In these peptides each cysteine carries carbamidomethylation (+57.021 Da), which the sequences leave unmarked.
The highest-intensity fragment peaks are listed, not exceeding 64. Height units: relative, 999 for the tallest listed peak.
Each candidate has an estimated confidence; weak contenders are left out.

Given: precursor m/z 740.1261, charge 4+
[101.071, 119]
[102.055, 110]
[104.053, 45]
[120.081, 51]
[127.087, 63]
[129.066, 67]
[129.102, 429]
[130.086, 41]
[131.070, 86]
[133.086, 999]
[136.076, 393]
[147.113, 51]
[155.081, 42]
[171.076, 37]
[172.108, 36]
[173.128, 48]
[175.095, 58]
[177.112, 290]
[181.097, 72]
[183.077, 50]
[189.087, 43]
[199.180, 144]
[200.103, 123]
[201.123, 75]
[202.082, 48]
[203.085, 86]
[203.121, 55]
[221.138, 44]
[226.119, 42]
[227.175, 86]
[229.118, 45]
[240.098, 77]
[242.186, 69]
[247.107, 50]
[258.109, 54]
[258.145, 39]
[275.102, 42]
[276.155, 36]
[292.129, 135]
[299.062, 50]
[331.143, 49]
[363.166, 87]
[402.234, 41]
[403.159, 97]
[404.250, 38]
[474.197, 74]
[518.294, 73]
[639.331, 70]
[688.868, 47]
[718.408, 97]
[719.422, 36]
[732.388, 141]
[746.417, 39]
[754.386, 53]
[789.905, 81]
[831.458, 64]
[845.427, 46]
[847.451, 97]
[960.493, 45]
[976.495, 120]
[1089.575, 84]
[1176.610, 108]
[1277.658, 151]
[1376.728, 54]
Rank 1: LKTSTSNVEQYQAMVTSLEESLNKEK (near certain, 99%)
Modifications: none; Bond coverage: 17 of 25; Source protein: Nucleoprotein TPR (TPR, P12270); Location: 955-980; Species: Homo sapiens; Neutral mass: 2956.475 Da; Stretches of unproven order: L1-K2, T3-N7, Q10-Q12, S21-L22
Explained peaks:
[101.071, 119] [imm(Q)]
[102.055, 110] [imm(E)]
[104.053, 45] [imm(M)]
[120.081, 51] [?]
[127.087, 63] [?]
[129.066, 67] [?]
[129.102, 429] [y1-H2O]
[130.086, 41] [y1-NH3]
[131.070, 86] [?]
[133.086, 999] [?]
[136.076, 393] [imm(Y)]
[147.113, 51] [y1]
[155.081, 42] [?]
[171.076, 37] [?]
[172.108, 36] [?]
[173.128, 48] [?]
[175.095, 58] [?]
[177.112, 290] [?]
[181.097, 72] [?]
[183.077, 50] [?]
[189.087, 43] [?]
[199.180, 144] [?]
[200.103, 123] [?]
[201.123, 75] [?]
[202.082, 48] [?]
[203.085, 86] [?]
[203.121, 55] [?]
[221.138, 44] [?]
[226.119, 42] [?]
[227.175, 86] [?]
[229.118, 45] [?]
[240.098, 77] [?]
[242.186, 69] [b2]
[247.107, 50] [?]
[258.109, 54] [?]
[258.145, 39] [y2-H2O]
[275.102, 42] [?]
[276.155, 36] [y2]
[292.129, 135] [?]
[299.062, 50] [?]
[331.143, 49] [internal-QAM]
[363.166, 87] [internal-YQA]
[402.234, 41] [?]
[403.159, 97] [?]
[404.250, 38] [y3]
[474.197, 74] [?]
[518.294, 73] [y4]
[639.331, 70] [y11^2]
[688.868, 47] [y12^2]
[718.408, 97] [y6]
[719.422, 36] [?]
[732.388, 141] [b7]
[746.417, 39] [?]
[754.386, 53] [y13^2]
[789.905, 81] [y14^2]
[831.458, 64] [b8]
[845.427, 46] [y15-NH3^2]
[847.451, 97] [y7]
[960.493, 45] [b9]
[976.495, 120] [y8]
[1089.575, 84] [y9]
[1176.610, 108] [y10]
[1277.658, 151] [y11]
[1376.728, 54] [y12]

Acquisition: Source species: Homo sapiens. Protease used: trypsin. Fragmentation method: HCD.